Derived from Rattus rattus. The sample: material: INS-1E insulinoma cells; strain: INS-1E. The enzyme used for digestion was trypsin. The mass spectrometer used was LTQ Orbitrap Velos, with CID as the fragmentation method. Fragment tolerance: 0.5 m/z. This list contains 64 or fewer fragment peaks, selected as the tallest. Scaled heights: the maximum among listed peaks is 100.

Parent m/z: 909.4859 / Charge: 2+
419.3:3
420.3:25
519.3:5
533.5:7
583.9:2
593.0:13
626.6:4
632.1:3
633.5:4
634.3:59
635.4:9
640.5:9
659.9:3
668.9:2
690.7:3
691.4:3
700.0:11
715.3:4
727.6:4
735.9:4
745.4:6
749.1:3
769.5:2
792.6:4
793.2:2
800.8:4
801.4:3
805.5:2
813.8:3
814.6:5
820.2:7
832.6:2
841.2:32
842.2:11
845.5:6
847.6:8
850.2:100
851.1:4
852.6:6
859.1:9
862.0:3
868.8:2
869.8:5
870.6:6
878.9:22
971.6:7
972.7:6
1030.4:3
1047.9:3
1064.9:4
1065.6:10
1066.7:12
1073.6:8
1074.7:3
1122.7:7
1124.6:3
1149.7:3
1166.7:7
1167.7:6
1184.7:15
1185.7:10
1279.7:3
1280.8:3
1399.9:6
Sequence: (itraq8)-DVDGRPEIQRLDT [almost certain]
Modifications: an iTRAQ 8-plex tag on the N-terminus | Theoretical neutral mass: 1816.9586 Da | Matched intensity: 58% | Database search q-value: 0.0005 | Measured neutral mass: 1816.957 Da
Identified fragments:
b1 420.3
b2 519.3
y10++ 593.0
b3 634.3
b3 iso1 635.4
b4 691.4
y12++ 700.0
y6 745.4
b12-H2O++ 841.2
b5 847.6
b12++ 850.2
y8 971.6
b7 1073.6
b7 iso1 1074.7
y10-H2O 1166.7
y10 1184.7
y10 iso1 1185.7